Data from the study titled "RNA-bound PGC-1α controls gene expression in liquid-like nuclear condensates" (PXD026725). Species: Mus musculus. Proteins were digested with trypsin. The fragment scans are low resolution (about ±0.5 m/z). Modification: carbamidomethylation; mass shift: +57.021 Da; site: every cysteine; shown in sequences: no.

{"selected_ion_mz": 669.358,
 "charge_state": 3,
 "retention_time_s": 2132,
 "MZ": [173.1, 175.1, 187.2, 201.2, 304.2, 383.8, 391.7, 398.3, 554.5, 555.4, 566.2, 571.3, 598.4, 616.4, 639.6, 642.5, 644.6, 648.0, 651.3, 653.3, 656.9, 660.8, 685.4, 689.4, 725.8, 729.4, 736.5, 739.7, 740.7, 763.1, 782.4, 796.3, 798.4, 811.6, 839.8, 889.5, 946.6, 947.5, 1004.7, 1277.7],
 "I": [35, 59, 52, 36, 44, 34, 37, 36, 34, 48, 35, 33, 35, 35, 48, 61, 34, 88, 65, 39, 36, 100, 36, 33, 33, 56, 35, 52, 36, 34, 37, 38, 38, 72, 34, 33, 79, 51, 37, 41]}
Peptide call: ITNSLTVLCSEKQKQEK
Confidence: highly likely
Could also be: none
PTMs: only the fixed ones
Chemical formula: C84H148N24O30S
Matched intensity: 22%
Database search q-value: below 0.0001
Peak labels: b7 at 729.4 | a2 at 187.2 | y12^2 at 739.7 | y10^2 at 639.6 | y10 at 1277.7 | y13^2 at 796.3 | y8 at 1004.7 | y15^3 at 598.4 | y14^2 at 839.8